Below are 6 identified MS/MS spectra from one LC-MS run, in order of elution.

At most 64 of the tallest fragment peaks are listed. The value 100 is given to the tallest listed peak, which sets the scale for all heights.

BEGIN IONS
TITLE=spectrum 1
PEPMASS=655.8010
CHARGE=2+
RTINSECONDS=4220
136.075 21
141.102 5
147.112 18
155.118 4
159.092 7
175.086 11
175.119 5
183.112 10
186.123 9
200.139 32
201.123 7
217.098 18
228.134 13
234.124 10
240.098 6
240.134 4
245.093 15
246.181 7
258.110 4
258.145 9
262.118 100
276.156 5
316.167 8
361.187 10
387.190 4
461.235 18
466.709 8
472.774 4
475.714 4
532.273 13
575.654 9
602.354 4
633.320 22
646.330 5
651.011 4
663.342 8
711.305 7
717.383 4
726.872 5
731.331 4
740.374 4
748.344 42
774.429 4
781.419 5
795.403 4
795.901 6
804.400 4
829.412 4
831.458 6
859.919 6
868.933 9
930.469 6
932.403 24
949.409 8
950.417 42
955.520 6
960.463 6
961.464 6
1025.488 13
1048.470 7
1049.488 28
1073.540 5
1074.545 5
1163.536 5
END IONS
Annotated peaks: y1 147.11, Imm-W 159.09, a2 234.12, int QE-H2O 240.10, b2-NH3 245.09, int QE 258.11, y2-H2O 258.15, b2 262.12, y2 276.16, b3 361.19, y3-NH3 387.19, y4 461.24, y8-H2O^2 466.71, y8^2 475.71, y5 532.27, y6 633.32, y7 748.34, y8-H2O 932.40, y8 950.42, y9 1049.49, y10 1163.54
Likeliest peptide: FNVW(ox)DTAGQEK 90%

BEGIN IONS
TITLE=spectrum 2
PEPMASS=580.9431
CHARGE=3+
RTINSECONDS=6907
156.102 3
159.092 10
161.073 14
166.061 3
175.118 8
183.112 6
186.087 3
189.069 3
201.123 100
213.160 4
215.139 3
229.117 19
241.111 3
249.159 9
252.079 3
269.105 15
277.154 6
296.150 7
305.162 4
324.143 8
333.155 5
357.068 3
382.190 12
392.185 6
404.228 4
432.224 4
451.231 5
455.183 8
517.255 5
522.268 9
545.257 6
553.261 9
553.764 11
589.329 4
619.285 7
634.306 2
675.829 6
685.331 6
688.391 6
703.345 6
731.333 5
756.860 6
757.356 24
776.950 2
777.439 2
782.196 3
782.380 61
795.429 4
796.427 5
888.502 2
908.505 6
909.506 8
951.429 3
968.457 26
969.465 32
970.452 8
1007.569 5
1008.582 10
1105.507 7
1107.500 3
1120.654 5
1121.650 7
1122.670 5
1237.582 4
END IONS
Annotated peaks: Imm-W 159.09, y1 175.12, a2 201.12, b2 229.12, int MH-CO 241.11, int LY-CO 249.16, int MH 269.11, int LY 277.15, int HW-CO 296.15, int HW 324.14, int LMH 382.19, b3 392.19, y3 451.23, int MHW 455.18, y4 522.27, y8^2 553.26, y8^2 iso1 553.76, y5 685.33, y11^2 756.86, y6 782.38, y7-NH3 951.43, y7 968.46, y8 1105.51
Likeliest peptide: DLYLMHWPYAFER 99%

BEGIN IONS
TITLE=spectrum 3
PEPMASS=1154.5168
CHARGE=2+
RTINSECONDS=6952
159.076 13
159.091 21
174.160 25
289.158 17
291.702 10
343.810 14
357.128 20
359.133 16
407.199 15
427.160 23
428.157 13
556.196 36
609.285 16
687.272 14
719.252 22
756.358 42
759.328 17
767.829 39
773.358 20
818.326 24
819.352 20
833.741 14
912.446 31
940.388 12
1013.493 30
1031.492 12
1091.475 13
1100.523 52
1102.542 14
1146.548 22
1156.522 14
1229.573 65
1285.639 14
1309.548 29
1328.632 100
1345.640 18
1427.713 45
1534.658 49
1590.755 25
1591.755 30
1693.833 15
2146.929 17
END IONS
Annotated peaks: int GT 159.08, Imm-W 159.09, b3 359.13, y3 407.20, y5 609.29, y6 756.36, y8 912.45, y9 1013.49, y10 1100.52, y11 1229.57, y12 1328.63, y13 1427.71, y14 1590.76, y14 iso1 1591.76
Likeliest peptide: WGDAGTEYVVESTGVFTTMEK at M+1 90%

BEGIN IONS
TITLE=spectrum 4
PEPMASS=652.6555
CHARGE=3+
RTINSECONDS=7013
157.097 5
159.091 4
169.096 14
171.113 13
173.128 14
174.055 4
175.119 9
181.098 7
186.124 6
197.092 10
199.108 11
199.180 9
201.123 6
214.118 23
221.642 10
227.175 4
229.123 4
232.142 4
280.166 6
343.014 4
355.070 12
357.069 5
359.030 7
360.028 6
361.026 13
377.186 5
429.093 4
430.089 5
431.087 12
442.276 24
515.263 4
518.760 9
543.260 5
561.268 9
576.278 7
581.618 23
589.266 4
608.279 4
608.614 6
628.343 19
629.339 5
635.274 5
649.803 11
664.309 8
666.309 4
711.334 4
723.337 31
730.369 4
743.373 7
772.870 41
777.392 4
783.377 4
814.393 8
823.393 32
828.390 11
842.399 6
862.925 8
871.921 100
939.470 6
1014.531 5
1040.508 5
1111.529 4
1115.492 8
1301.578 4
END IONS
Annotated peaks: int LG 171.11, int TV-CO 173.13, y1 175.12, int PT-H2O 181.10, a2 186.12, b2-NH3 197.09, int PT 199.11, int TV 201.12, b2 214.12, y4^2 221.64, y2 232.14, y4 442.28, y11^2 576.28, y16^3 581.62, y6 628.34, y12^2 649.80, y13^2 723.34, y7 743.37, y14^2 772.87, y8 814.39, y15^2 823.39, y16-H2O^2 862.93, y16^2 871.92, y10 1014.53
Likeliest peptide: VNPTVFFDISADGEPLGR + a sodium ion in place of a proton (+21.982 Da) (site open) 90%

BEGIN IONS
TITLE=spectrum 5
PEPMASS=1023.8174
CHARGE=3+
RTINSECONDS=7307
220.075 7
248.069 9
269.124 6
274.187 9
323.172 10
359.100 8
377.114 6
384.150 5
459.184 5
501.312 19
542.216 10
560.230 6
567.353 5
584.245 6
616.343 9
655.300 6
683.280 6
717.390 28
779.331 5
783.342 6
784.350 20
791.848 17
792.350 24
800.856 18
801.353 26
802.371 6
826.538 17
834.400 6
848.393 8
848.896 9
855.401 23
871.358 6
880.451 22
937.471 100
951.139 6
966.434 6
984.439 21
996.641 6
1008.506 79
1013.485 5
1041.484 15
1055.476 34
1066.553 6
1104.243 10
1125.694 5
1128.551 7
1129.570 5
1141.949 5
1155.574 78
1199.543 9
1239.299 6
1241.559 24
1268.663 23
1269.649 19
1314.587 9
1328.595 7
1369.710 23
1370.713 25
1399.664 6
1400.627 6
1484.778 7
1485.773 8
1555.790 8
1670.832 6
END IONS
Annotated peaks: y2 274.19, int PPQ 323.17, y4 501.31, int PPQC(cam)T 584.25, y5 616.34, b6 683.28, y6 717.39, b8 871.36, y7 880.45, y8 937.47, b9-H2O 966.43, b9 984.44, y9 1008.51, b10 1055.48, y10 1155.57, b11 1241.56, y11 1268.66, b12 1328.60, y12 1369.71, y12 iso1 1370.71
Likeliest peptide: AEPPQC(cam)TSLAWSADGQTLFAGYTDNLVR at M+1 90%

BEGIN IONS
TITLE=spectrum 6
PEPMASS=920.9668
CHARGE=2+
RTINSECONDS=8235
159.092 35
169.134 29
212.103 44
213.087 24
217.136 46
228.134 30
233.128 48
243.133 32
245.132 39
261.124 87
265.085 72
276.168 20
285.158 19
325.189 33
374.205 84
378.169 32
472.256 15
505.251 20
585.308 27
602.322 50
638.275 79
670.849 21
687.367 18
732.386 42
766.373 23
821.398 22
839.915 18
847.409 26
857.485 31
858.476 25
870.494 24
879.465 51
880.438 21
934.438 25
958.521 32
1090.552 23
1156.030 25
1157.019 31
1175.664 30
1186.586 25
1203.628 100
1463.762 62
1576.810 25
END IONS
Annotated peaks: y2 265.09, b2 276.17, int PNL 325.19, int LPY 374.21, y3 378.17, int FPNL 472.26, b10^2 602.32, y5 638.28, b6 732.39, y7-H2O 847.41, b7 879.47, b8-H2O 958.52, b9 1090.55, b10 1203.63, b12 1463.76, b13 1576.81
Likeliest peptide: FKLDLDFPNLPYLMD 90%

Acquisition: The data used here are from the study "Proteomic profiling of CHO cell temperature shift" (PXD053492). Taxon: Cricetulus griseus. Sample conditions: strain: CHO-K1 (monoclonal antibody producing); material: cells; medium: SFM-II; treatment: temperature shift to 31 °C. Proteins were subjected to digestion with trypsin. MS instrument: Orbitrap Eclipse | fragmentation: HCD.